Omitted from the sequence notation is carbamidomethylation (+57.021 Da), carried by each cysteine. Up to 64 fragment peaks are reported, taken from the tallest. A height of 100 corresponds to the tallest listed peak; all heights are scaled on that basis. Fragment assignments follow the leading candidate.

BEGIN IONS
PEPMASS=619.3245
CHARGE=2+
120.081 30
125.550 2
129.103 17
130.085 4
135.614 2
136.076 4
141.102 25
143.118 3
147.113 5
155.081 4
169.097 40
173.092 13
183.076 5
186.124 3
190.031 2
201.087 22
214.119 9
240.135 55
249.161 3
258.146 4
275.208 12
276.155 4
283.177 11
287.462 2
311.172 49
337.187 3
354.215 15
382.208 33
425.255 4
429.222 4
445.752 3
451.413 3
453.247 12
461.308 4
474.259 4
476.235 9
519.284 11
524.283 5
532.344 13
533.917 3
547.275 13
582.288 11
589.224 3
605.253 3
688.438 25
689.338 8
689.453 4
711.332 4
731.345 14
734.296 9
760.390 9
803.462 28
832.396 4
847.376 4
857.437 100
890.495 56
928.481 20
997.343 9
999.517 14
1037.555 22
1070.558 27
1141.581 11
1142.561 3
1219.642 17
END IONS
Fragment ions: 120.08 F immonium, 129.10 y1-H2O, 130.09 y1-NH3, 147.11 y1, 173.09 a2, 183.08 b2-H2O, 201.09 b2, 240.14 internal-VAS-H2O, 258.15 internal-VAS, 275.21 y2, 445.75 y9++, 461.31 y4, 519.28 y10++, 532.34 y5, 589.22 b6-H2O, 688.44 y7, 803.46 y8, 890.50 y9, 1037.56 y10
Shortlist:
#1 EAFSDGVASVKK (0.99)
Modified residues: none | Elemental formula: C54H88N14O19 | Theoretical neutral mass: 1236.6350 Da | Precursor mass error: -0.5 ppm | Share of listed intensity explained: 38% | Bond coverage: 8 of 11 | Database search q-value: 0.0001 | Observed mass: 1236.634 Da | Residues whose order the peaks leave open: E1-A2, G6-V7, S9-V10

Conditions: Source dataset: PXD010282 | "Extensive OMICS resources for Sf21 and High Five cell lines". Species in the dataset: Spodoptera frugiperda and Trichoplusia ni. Sample details: strain: High Five; material: cells; extract: tryptic peptides, high pH reversed-phase prefractionated; method: MaxQuant Andromeda peak list, HCD FTMS. The enzyme used for digestion was trypsin. Where isotope peaks gave a fragment's charge, it was converted to its singly charged m/z.